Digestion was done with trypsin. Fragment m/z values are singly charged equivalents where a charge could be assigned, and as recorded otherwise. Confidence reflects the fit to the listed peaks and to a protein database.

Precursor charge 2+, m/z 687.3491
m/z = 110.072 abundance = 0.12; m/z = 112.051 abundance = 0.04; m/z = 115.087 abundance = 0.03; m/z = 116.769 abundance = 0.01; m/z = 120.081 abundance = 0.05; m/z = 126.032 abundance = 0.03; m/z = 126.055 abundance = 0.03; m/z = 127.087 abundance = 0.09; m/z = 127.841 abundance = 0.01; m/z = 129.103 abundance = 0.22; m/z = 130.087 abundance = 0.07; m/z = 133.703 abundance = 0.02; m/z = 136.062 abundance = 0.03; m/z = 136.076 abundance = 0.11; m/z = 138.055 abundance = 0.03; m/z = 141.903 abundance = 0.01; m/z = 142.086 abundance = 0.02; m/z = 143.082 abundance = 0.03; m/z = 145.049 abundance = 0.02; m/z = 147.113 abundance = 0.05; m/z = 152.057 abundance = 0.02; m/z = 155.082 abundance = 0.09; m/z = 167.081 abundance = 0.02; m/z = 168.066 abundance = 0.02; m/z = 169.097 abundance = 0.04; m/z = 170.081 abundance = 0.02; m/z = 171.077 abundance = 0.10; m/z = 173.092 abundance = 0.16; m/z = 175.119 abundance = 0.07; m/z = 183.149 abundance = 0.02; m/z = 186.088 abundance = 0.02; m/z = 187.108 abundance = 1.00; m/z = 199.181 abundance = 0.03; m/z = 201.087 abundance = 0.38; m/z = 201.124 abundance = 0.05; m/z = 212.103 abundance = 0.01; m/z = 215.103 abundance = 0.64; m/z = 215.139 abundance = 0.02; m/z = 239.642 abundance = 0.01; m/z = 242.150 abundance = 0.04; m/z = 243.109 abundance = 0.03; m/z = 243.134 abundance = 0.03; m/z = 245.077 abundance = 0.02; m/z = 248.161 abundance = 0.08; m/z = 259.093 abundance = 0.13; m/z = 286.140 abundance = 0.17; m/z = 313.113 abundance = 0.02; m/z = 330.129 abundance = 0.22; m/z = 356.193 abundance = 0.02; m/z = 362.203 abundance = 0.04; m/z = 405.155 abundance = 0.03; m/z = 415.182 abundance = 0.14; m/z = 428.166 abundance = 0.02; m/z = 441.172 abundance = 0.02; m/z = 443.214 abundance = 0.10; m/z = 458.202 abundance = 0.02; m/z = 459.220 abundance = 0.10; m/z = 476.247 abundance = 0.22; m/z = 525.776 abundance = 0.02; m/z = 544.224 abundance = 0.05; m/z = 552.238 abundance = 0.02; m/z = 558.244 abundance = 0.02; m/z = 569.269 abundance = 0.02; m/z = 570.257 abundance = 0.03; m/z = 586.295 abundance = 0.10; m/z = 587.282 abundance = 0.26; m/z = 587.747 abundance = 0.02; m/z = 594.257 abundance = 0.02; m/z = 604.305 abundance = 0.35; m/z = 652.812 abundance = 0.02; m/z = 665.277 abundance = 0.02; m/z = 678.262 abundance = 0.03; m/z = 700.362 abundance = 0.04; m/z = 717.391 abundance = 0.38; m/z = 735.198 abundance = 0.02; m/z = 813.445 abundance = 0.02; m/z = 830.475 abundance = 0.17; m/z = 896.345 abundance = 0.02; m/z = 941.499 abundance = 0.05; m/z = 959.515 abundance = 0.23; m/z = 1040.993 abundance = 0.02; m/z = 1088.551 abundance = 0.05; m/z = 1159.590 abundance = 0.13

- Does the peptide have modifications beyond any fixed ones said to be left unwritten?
  No.

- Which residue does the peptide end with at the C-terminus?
  Lysine, symbol K.

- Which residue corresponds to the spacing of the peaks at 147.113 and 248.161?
  Gap 101.048: threonine (T), residue mass 101.048.

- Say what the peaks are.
  y1 = 147.113 | y2 = 248.161 | y3 = 362.203 | y4 = 476.247 | y5 = 604.305 | y6 = 717.391 | y7 = 830.475 | y8 = 959.515 | y9 = 1088.551 | y10 = 1159.590 | b2 = 215.103 | b3 = 286.140 | b4 = 415.182 | b5 = 544.224 | y1-H2O = 129.103 | y1-NH3 = 130.087 | y4-NH3 = 459.220 | y5-H2O = 586.295 | y5-NH3 = 587.282 | y6-NH3 = 700.362 | y7-NH3 = 813.445 | y8-H2O = 941.499 | a2 = 187.108 | int(AE-CO) = 173.092 | int(AE) = 201.087 | int(EL-CO) = 215.139 | int(IQ) = 242.150 | int(QN) = 243.109 | int(EL) = 243.134 | int(EE) = 259.093 | int(AEE) = 330.129 | int(IQN) = 356.193 | int(AEEL) = 443.214 | int(QNNT) = 458.202

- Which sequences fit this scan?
  DVAEELIQNNTK
Chance of being right: 0.99
Also possible: none in contention

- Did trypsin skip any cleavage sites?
  No site was missed.

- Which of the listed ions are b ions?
  b2, b3, b4 and b5.

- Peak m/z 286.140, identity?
  That peak, m/z 286.140, is b3: the first 3 residues (DVA), charge 1+.